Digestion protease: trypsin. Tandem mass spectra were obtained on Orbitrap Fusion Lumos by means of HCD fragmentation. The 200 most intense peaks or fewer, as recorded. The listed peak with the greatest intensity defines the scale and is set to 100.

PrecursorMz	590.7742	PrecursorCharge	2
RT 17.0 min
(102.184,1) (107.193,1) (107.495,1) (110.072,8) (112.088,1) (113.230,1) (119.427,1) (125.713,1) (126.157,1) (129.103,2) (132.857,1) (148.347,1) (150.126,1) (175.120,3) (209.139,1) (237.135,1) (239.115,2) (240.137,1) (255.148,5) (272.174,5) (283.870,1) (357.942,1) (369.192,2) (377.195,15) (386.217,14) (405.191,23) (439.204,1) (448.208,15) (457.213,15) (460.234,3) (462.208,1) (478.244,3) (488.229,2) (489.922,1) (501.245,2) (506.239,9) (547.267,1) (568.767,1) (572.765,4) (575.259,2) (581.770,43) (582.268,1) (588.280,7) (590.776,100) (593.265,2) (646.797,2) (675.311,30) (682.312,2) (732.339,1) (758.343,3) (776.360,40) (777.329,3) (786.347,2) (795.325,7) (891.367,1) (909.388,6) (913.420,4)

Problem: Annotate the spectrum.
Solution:
y1 +R: 175.120
y2 +P: 272.174
y3 +N: 386.217
y4 +D: 501.245
y5 +S: 588.280
y6 +S: 675.311
y7 +T: 776.360
y8 +H: 913.420
y8^2: 457.213
b4: 405.191
b5 +T: 506.239
b8 +SSD: 795.325
y2-NH3: 255.148
y3-NH3: 369.192
y7-H2O: 758.343
y8-H2O^2: 448.208
b5-H2O: 488.229
b6-H2O: 575.259
b8-H2O: 777.329
b9-H2O: 891.367
a3: 240.137
a4: 377.195
a5: 478.244
p-H2O^2: 581.770
p^2: 590.776
internal-VH: 237.135
internal-HT: 239.115
imm H: 110.072
imm R-NH3: 112.088
p-H2O^2 isotope: 582.268

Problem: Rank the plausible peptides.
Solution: (pyro)-QGVHTSSDNPR, 99%

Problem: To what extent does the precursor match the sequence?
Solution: Since the calculated m/z is 590.7707, the error works out to +5.9 ppm.